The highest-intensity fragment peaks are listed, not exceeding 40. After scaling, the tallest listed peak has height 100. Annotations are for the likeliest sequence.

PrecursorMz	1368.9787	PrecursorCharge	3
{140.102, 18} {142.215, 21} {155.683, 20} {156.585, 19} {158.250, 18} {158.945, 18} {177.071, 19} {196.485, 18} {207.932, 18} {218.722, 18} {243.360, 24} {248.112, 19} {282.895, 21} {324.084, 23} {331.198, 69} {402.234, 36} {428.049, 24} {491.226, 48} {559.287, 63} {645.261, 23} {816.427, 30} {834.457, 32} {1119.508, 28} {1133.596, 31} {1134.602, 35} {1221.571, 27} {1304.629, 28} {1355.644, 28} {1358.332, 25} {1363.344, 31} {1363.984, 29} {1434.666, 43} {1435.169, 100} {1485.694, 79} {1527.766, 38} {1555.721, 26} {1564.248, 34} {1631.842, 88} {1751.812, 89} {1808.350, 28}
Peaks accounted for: 331.198 y(3)+ +PSK | 402.234 y(4)+ +A | 1133.596 y(11)+ | 1631.842 y(16)+ | 816.427 y(16)++ | 1304.629 y(24)++ | 1434.666 y(26)++ +PY | 491.226 b(5)+ | 1119.508 b(11)-NH3+ | 1134.602 y(11)+ M+1 | 1435.169 y(26)++ M+1
Peptide: GGVNYLFDNGVTPYFSYSESFEPSSQVGKDGNIFAPSK (confidence 60%); or something else (confidence 40%)

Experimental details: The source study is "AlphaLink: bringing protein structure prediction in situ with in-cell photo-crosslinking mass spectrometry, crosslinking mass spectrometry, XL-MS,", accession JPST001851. Organism of origin: Escherichia coli. The protease here was trypsin. Tandem mass spectra were obtained on Orbitrap Fusion Lumos.